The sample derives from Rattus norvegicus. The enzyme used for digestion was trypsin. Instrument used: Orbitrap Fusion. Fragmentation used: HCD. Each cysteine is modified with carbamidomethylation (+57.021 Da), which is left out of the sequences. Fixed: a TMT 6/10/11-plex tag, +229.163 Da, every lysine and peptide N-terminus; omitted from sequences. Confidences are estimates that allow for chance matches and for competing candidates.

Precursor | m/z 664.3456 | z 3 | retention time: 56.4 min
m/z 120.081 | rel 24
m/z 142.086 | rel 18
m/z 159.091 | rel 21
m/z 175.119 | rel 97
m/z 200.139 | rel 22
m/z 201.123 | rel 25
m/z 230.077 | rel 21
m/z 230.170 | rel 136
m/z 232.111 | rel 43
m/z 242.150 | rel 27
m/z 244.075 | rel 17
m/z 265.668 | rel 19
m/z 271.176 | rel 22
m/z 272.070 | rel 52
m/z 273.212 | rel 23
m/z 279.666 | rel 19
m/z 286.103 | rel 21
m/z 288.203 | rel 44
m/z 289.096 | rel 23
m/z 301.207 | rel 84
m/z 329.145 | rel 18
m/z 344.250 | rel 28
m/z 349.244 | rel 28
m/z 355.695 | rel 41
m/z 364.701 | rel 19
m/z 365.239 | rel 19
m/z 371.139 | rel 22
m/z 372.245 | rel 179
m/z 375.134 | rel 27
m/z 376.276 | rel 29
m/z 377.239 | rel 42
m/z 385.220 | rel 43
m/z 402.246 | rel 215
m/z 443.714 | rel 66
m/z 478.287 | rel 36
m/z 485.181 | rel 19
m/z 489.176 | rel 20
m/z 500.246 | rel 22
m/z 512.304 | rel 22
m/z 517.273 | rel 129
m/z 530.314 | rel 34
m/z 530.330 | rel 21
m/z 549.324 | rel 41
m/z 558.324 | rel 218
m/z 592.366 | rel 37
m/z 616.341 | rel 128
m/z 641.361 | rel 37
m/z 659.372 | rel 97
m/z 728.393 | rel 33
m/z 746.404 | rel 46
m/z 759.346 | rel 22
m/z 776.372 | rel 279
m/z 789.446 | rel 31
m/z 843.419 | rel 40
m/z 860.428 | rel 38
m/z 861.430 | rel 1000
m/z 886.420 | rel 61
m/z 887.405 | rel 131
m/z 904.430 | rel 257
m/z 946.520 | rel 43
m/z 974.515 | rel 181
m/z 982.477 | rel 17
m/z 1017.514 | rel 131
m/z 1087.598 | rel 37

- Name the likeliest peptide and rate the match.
  AAWTSDIIQCVDNIR
Confidence in the match: 0.99

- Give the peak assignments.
  175.12 is y1 | 288.20 is y2 | 402.25 is y3 | 517.27 is y4 | 616.34 is y5 | 776.37 is y6 | 904.43 is y7 | 1017.51 is y8 | 301.21 is b1 | 372.25 is b2 | 558.32 is b3 | 659.37 is b4 | 746.40 is b5 | 861.43 is b6 | 974.52 is b7 | 1087.60 is b8 | 271.18 is y2-NH3 | 385.22 is y3-NH3 | 500.25 is y4-NH3 | 759.35 is y6-NH3 | 886.42 is y7-H2O | 887.41 is y7-NH3 | 443.71 is y7-H2O(2+) | 641.36 is b4-H2O | 728.39 is b5-H2O | 843.42 is b6-H2O | 273.21 is a1 | 344.25 is a2 | 530.33 is a3 | 946.52 is a7 | 230.08 is internal DN | 242.15 is internal IQ | 289.10 is internal QC | 329.15 is internal VDN | 375.13 is internal CVD | 489.18 is internal CVDN | 159.09 is W immonium | 230.17 is tag ion

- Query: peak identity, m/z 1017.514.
  m/z 1017.514 is y8: the last 8 residues (IQCVDNIR), charge 1+.

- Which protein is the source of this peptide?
  Ras-specific guanine nucleotide-releasing factor 1 (Rasgrf1, P28818), residues 571 to 585.

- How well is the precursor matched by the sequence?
  The calculated m/z equals 664.3454; accordingly, the error equals +0.2 ppm.